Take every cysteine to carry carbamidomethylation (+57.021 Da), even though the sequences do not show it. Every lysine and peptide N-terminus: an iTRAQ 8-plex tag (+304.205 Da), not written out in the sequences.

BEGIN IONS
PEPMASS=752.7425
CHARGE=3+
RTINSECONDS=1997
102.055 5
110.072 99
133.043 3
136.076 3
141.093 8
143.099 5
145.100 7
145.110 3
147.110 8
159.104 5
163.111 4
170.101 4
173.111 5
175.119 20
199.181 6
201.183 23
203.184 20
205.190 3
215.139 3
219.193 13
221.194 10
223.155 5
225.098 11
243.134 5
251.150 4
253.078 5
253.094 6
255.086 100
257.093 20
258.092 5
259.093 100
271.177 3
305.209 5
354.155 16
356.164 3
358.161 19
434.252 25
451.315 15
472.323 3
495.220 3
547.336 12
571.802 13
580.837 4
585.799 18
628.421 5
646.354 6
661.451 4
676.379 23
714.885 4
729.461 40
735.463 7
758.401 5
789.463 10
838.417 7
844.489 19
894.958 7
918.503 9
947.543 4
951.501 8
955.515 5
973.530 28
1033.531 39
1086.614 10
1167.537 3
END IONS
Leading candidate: EIELEDHIEN(deam)TGVALIR
Confidence: 0.99
Chemical formula: C91[13C]7H162N25[15N]O34 | Mass error: +4.6 ppm | Explained intensity: 47% | Backbone bonds with an ion: 12 of 16 | From protein: Chaperonin GroEL (groEL1, B0JUI2) | Taxon: Microcystis aeruginosa | Neutral mass: 2255.206 Da
Ions assigned:
  102.06 imm. E
  110.07 imm. H
  175.12 y1
  215.14 internal-IE-CO
  223.16 internal-HI-CO
  225.10 internal-DH-CO
  243.13 internal-IE
  251.15 internal-HI
  253.09 internal-DH
  271.18 y2-NH3
  358.16 internal-LED
  434.25 b1
  472.32 y4
  495.22 internal-LEDH
  547.34 b2
  585.80 b7²⁺
  676.38 b3
  729.46 y7
  789.46 b4
  844.49 y8
  918.50 b5
  955.52 y9-H2O
  973.53 y9
  1033.53 b6
  1086.61 y10

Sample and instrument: Species sampled: Microcystis aeruginosa. Conditions of this sample: strain: FACHB-905; material: cells; medium: BG-11 with varied phosphorus; time: 7 days; mixed conditions: phosphorus 5.4 mg/L (2 replicates), 0.054 mg/L (3 replicates), 0 mg/L (3 replicates); fraction: SCX fraction 10. The enzyme used for digestion was trypsin. The instrument was Q Exactive HF, and the fragmentation method was HCD.